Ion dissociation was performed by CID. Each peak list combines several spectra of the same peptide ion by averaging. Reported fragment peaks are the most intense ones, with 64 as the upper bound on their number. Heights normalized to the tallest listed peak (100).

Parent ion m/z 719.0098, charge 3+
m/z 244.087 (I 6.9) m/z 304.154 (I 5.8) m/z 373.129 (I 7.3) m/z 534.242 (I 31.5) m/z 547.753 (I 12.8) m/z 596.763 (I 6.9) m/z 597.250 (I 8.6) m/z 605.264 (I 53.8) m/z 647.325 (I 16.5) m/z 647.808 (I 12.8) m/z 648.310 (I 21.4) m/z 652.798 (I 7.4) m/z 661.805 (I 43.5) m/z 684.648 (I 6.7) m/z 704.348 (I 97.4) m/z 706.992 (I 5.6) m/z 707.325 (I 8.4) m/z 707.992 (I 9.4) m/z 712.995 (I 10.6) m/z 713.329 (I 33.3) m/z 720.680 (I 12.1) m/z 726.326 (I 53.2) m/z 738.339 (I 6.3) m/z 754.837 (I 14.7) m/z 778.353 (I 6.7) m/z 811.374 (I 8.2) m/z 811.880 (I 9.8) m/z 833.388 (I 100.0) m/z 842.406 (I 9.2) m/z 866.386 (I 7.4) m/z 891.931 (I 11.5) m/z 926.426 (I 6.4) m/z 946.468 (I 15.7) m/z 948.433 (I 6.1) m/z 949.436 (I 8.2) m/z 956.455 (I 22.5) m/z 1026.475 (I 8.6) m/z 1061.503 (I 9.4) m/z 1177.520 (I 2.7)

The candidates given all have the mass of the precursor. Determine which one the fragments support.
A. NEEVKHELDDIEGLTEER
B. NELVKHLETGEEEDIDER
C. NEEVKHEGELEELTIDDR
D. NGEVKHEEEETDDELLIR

A

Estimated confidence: confident
Annotated peaks: 244.087 is b2; 304.154 is y2; 373.129 is b3; 534.242 is y4; 547.753 is b9 2+; 605.264 is b10 2+; 647.325 is y5; 652.798 is b11-H2O 2+; 661.805 is b11 2+; 704.348 is y6; 712.995 is p-H2O 3+; 713.329 is p-NH3 3+; 726.326 is b12 2+; 754.837 is b13 2+; 778.353 is y13 2+; 811.374 is b14 2+; 811.880 is b14 2+ isotope; 833.388 is y7; 842.406 is y14 2+; 866.386 is b7; 891.931 is y15 2+; 926.426 is b16 2+; 946.468 is y8; 956.455 is y16 2+; 1061.503 is y9